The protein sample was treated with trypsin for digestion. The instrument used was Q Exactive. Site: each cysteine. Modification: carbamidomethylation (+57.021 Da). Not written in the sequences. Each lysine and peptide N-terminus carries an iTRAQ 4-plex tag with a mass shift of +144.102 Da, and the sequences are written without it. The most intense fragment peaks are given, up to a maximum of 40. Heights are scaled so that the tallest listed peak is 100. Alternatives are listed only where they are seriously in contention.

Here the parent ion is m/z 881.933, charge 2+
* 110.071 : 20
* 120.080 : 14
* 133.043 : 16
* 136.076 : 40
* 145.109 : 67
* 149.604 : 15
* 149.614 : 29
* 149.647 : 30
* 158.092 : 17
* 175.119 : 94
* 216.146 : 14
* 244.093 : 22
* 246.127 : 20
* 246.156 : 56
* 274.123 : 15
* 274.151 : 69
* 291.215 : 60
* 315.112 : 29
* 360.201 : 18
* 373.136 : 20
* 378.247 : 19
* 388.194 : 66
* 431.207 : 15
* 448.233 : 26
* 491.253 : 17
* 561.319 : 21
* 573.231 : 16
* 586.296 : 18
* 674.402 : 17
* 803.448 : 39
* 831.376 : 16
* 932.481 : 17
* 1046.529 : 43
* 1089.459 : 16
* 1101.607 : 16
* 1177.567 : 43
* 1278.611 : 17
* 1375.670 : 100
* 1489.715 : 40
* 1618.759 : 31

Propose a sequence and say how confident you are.
ENPTMNEELICLR
Match confidence: confident, 99%

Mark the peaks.
m/z 175.119: y1+
m/z 448.233: y3+
m/z 561.319: y4+
m/z 674.402: y5+
m/z 803.448: y6+
m/z 932.481: y7+
m/z 1046.529: y8+
m/z 1177.567: y9+
m/z 1278.611: y10+
m/z 1375.670: y11+
m/z 1489.715: y12+
m/z 274.151: b1+
m/z 388.194: b2+
m/z 586.296: b4+
m/z 831.376: b6+
m/z 1089.459: b8+
m/z 158.092: y1-NH3+
m/z 431.207: y3-NH3+
m/z 246.156: a1+
m/z 360.201: a2+
m/z 244.093: int. NE
m/z 246.127: int. IC-CO
m/z 274.123: int. IC
m/z 373.136: int. NEE
m/z 573.231: int. PTMNE
m/z 133.043: Imm-C(cam)
m/z 145.109: whole tag

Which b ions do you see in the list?
b1, b2, b4, b6 and b8.

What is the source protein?
Dynein axonemal heavy chain 1 (Dnah1, E9Q8T7), residues 1756 to 1768.

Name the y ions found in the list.
y1, y3, y4, y5, y6, y7, y8, y9, y10, y11 and y12.

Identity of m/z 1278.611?
m/z 1278.611, ion y10+, the last 10 residues (TMNEELICLR), charge 1+.